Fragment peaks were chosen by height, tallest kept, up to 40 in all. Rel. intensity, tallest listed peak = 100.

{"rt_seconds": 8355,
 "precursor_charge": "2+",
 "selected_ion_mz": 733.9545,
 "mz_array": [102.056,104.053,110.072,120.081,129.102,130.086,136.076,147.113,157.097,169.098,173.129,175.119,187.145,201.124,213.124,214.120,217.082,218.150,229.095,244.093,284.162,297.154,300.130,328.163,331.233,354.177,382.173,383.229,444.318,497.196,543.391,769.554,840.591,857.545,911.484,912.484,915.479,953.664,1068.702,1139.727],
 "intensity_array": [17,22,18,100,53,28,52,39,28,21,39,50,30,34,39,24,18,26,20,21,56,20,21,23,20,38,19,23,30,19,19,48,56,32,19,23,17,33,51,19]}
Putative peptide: VGGNADLALLVLLAK (0.99)
Mods: none; Formula: C67H119N17O19; Calculated monoisotopic mass: 1465.8868 Da; Precursor error: +5.2 ppm; Intensity explained: 44%; Precursor neutral mass: 1465.894 Da; Order not fixed by the main ion series: V1-G2, D6-L7
Fragment ions:
840.591: y8
129.102: a2
1068.702: y10
769.554: y7
147.113: y1
201.124: y2-NH3
444.318: y4
130.086: y1-NH3
157.097: b2
218.150: y2
214.120: b3
328.163: b4
300.130: int GGNA
229.095: int GGN
331.233: y3
543.391: y5
382.173: b5-NH3
497.196: b6-NH3

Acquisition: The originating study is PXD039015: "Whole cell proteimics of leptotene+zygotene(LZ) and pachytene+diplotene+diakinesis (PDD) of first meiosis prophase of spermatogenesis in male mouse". Organism of origin: Mus musculus. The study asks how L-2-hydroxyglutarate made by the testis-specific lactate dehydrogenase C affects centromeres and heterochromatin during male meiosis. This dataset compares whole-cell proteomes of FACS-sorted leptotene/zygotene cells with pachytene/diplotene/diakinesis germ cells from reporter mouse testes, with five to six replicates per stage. FACS-sorted germ cells lysed in 5% SDS, reduced, alkylated, trypsin digested on S-Trap, StageTip desalted; nanoLC C18 120-min gradient, Q Exactive Plus data-dependent HCD top15, label-free quantification. Digest: trypsin. These are HCD spectra acquired on Q Exactive Plus.